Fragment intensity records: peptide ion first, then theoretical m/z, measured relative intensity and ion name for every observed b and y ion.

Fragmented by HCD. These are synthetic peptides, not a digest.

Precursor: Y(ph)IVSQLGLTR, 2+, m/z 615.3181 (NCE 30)
175.12,5.00 <y1>
276.17,9.00 <y2>
357.12,42.99 <b2>
389.25,5.00 <y3>
437.26,2.00 <y8(2+)>
446.27,29.00 <y4>
456.19,11.00 <b3>
543.22,3.00 <b4>
559.36,25.00 <y5>
671.28,2.00 <b5>
687.41,18.01 <y6>
774.45,100.00 <y7>
784.36,2.00 <b6>
873.52,64.99 <y8>
986.60,1.00 <y9>

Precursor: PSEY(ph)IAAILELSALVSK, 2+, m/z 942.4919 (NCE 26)
147.11,4.00 <y1>
185.09,4.00 <b2>
234.14,22.00 <y2>
314.13,11.00 <b3>
333.21,20.00 <y3>
446.30,12.00 <y4>
517.33,12.00 <y5>
557.16,42.99 <b4>
604.37,26.00 <y6>
670.25,56.98 <b5>
717.45,22.00 <y7>
741.29,39.99 <b6>
812.32,54.00 <b7>
846.49,40.99 <y8>
850.45,5.00 <y15(2+)>
893.97,4.00 <y16(2+)>
925.41,56.98 <b8>
959.58,100.00 <y9>
1038.49,20.00 <b9>
1072.66,47.00 <y10>
1143.70,47.00 <y11>
1167.53,14.00 <b10>
1214.74,54.00 <y12>
1280.62,8.00 <b11>
1327.82,17.00 <y13>
1367.65,2.00 <b12>
1438.69,2.00 <b13>
1551.77,4.00 <b14>
1570.85,8.00 <y14>
1650.84,3.00 <b15>
1699.89,2.00 <y15>
1786.92,2.00 <y16>

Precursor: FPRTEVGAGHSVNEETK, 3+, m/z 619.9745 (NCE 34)
147.11,48.39 <y1>
248.16,51.61 <y2>
316.16,12.90 <b5(2+)>
377.20,9.68 <y3>
472.23,22.58 <y8(2+)>
526.77,29.03 <b10(2+)>
570.28,41.94 <b11(2+)>
614.30,67.72 <y12(2+)>
619.82,100.00 <b12(2+)>
631.32,22.58 <b5>
676.84,22.58 <b13(2+)>
719.36,25.81 <y6>
741.36,38.72 <b14(2+)>
787.41,19.36 <b7>
805.88,51.61 <b15(2+)>
806.39,90.33 <y7>
807.40,19.36 <y15(2+)>
856.41,9.68 <b16(2+)>
858.45,19.36 <b8>
915.47,87.11 <b9>
1000.47,9.68 <y9>
1052.53,16.13 <b10>

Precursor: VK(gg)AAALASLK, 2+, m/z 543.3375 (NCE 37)
147.11,21.00 <y1>
260.20,12.00 <y2>
342.21,6.00 <b2>
347.23,24.00 <y3>
418.27,17.00 <y4>
484.29,1.00 <b4>
493.80,18.01 <y9(2+)>
531.35,10.00 <y5>
555.32,5.00 <b5>
602.39,16.00 <y6>
668.41,7.00 <b6>
673.42,45.00 <y7>
739.45,4.00 <b7>
744.46,100.00 <y8>
826.48,4.00 <b8>
986.60,11.00 <y9>

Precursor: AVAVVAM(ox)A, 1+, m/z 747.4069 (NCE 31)
171.11,21.00 <b2>
237.09,33.01 <y2>
242.15,74.02 <b3>
308.13,34.01 <y3>
341.22,100.00 <b4>
407.20,16.00 <y4>
440.29,23.00 <b5>
506.26,5.00 <y5>
511.32,14.00 <b6>
577.30,2.00 <y6>
658.36,3.00 <b7>

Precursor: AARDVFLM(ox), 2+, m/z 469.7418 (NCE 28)
166.05,100.00 <y1>
279.14,24.00 <y2>
299.18,2.00 <b3>
414.21,6.00 <b4>
426.21,2.00 <y3>
513.28,11.00 <b5>
660.35,36.01 <b6>
773.43,24.00 <b7>

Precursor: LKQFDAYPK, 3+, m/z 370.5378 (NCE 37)
122.59,1.00 <y2(2+)>
147.11,28.00 <y1>
242.19,7.00 <b2>
244.17,100.00 <y2>
370.24,9.00 <b3>
407.23,8.00 <y3>
478.27,4.00 <y4>
517.31,2.00 <b4>
593.29,2.00 <y5>
740.36,1.00 <y6>